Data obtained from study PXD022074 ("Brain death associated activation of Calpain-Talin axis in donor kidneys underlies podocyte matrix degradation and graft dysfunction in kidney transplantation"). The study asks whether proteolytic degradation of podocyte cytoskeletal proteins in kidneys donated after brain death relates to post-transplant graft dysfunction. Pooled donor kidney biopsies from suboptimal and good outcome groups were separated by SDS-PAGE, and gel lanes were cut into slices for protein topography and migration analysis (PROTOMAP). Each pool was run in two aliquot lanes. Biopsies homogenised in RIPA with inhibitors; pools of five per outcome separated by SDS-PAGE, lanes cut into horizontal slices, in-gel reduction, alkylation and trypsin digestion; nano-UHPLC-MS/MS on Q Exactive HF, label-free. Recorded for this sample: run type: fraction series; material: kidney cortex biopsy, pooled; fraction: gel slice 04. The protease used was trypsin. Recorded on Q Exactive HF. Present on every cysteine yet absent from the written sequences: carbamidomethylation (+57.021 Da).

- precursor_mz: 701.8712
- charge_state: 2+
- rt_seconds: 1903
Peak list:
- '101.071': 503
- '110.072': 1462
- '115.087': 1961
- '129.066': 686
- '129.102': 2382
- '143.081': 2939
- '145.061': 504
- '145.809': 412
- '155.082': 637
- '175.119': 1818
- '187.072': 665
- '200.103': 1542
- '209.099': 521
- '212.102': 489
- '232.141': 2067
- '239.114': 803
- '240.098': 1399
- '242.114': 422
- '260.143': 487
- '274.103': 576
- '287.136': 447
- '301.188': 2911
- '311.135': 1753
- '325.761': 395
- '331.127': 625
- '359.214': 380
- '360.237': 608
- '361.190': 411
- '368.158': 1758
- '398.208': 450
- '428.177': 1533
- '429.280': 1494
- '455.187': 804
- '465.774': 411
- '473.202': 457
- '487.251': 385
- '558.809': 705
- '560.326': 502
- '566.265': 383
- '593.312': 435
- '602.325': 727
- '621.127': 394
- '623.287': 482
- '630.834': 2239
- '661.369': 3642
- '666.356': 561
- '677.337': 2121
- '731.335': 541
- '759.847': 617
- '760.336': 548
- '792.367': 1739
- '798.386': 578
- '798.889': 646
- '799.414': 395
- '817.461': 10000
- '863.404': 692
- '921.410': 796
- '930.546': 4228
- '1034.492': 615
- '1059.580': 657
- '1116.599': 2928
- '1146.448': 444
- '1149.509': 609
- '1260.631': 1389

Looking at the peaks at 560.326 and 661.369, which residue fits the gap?
A gap of 101.043 fits threonine (T), residue mass 101.048.

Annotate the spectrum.
internal-AG-CO (101.071), a2 (115.087), internal-AG (129.066), y1-H2O (129.102), b2 (143.081), internal-GS (145.061), internal-GP (155.082), internal-GE (187.072), b3 (200.103), internal-MK (260.143), internal-SGE (274.103), b4 (287.136), y3 (301.188), internal-GSGE (331.127), internal-TMK (361.190), y4 (429.280), b6-H2O (455.187), y9++ (465.774), b6 (473.202), y11++ (558.809), y5 (560.326), y12-H2O++ (593.312), y12++ (602.325), y13++ (630.834), y6 (661.369), y14++ (666.356), y8 (817.461), y9 (930.546), y10 (1059.580), y11 (1116.599)

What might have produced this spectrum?
AAGSGELGVTMKGPK 99%

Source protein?
Filamin-B (FLNB, O75369), residues 481 to 495.

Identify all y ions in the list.
y3, y4, y5, y6, y8, y9, y10, y11, y12, y13 and y14.